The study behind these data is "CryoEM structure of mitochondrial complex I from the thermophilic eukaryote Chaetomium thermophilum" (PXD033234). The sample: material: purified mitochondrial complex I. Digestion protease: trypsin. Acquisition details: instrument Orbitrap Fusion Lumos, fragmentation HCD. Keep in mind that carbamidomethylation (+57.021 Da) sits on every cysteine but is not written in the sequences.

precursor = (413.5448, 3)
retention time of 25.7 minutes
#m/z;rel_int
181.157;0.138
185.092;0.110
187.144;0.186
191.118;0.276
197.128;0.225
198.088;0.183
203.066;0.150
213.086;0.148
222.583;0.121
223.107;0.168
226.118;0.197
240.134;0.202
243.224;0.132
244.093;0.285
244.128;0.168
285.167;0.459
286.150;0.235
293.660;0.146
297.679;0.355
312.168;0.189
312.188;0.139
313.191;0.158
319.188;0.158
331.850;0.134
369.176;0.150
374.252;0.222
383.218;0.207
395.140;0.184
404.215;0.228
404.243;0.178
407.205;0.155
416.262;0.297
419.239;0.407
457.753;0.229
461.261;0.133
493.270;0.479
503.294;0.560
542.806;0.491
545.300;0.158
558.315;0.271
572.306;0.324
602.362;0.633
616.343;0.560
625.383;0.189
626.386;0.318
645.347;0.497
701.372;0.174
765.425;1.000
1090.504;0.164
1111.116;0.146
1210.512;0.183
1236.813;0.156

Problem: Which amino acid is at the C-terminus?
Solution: Residue: arginine (R).

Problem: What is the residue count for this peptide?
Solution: 11 residues.

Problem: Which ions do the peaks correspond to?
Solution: int. ADG at 244.093; y3 at 374.252; y6^2+ at 383.218; y8^2+ at 461.261; y4 at 503.294; y5 at 602.362; y6 at 765.425

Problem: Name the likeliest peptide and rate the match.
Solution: MADGVYVEAKR
Probability: 0.99

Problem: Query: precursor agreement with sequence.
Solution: The expected m/z is 413.5448, making the error +0.1 ppm.

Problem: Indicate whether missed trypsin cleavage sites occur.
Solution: After K10; 1 in total.